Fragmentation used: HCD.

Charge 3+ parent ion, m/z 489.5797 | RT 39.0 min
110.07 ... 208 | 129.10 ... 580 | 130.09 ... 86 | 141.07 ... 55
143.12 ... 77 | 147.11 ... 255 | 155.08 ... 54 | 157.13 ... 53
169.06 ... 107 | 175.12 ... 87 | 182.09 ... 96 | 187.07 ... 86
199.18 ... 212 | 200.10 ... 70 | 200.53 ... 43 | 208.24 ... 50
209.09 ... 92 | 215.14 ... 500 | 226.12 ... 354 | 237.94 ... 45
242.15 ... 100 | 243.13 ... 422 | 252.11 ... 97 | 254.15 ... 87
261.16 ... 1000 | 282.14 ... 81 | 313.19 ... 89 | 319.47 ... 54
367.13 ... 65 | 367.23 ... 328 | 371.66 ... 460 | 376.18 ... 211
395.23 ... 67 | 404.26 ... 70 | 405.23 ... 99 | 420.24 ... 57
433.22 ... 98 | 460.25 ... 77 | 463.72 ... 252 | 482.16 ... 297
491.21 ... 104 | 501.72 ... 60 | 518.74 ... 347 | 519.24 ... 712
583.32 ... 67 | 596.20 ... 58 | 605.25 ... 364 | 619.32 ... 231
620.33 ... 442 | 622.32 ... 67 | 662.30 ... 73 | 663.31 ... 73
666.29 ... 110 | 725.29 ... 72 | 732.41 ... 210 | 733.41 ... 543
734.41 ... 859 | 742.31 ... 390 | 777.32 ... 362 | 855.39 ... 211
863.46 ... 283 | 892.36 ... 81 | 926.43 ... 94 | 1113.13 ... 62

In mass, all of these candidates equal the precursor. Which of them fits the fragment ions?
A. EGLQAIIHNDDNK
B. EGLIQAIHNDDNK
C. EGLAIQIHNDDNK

Answer: B

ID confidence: 99%
Peak labels: y(2)+ = 261.16, y(9)-NH3++ = 519.24, y(1)-H2O+ = 129.10, y(6)++ = 371.66, y(6)+ = 742.31, y(5)+ = 605.25, y(9)-H2O++ = 518.74, internal-HNDD = 482.16, y(1)+ = 147.11, y(8)++ = 463.72, y(3)+ = 376.18, y(7)+ = 855.39, imm(H) = 110.07, b(2)-H2O+ = 169.06, y(4)+ = 491.21, y(8)+ = 926.43, internal-IQA = 313.19, b(2)+ = 187.07, y(1)-NH3+ = 130.09, b(3)-H2O+ = 282.14, y(6)-NH3+ = 725.29, b(4)-H2O+ = 395.23, internal-HND = 367.13